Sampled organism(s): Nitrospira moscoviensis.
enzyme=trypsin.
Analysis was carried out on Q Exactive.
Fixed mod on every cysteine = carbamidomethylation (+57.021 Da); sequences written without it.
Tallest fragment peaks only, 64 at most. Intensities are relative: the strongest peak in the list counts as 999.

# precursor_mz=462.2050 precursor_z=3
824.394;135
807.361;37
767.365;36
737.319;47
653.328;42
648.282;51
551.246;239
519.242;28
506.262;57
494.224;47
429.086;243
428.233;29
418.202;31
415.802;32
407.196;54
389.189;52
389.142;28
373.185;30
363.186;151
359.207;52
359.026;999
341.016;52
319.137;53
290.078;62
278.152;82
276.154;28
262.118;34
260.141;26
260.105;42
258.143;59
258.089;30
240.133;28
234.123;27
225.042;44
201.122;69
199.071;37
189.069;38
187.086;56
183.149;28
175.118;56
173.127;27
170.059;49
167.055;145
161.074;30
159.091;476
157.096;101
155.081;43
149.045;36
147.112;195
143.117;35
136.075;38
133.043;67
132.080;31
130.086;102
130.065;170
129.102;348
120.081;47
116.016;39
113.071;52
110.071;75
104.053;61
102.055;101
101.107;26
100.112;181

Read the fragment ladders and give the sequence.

In neutral form, the 3+ precursor at m/z 462.2050 has a mass of 1383.593 Da.

The y series is read from the C-terminus and starts from water plus a proton (19.018):
y1 147.112: +128.094 = K
y2 276.154: +129.042 = E
y3 363.186: +87.032 = S
y4 494.224: +131.038 = M
y5 551.246: +57.022 = G
y6 737.319: +186.073 = W
Delta mass, final y ion to intact peptide (MH+): 647.28 = a gap, left open

The b ions, taken from the N-terminus, build up from a proton (1.007):
b2 260.141: +259.134 = possibly K + M
b3 359.207: +99.066 = V
b4 519.242: +160.035 = C(+57.02)
b5 648.282: +129.040 = E

Result: {259.134}VCEWGMSEK, incomplete where a mass is shown.

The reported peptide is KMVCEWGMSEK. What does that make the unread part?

The gap of 259.134 is KM, calculated 259.135.
Its calculated mass is 1383.599 Da, and the precursor gives 1383.593.

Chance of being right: 0.99
Annotated peaks:
* 101.107 = a(1)
* 102.055 = E immonium
* 104.053 = M immonium
* 129.102 = y(1)-H2O
* 130.086 = y(1)-NH3
* 133.043 = C(cam) immonium
* 147.112 = y(1)
* 159.091 = W immonium
* 258.143 = y(2)-H2O
* 260.141 = b(2)
* 276.154 = y(2)
* 359.207 = b(3)
* 363.186 = y(3)
* 494.224 = y(4)
* 519.242 = b(4)
* 551.246 = y(5)
* 648.282 = b(5)
* 737.319 = y(6)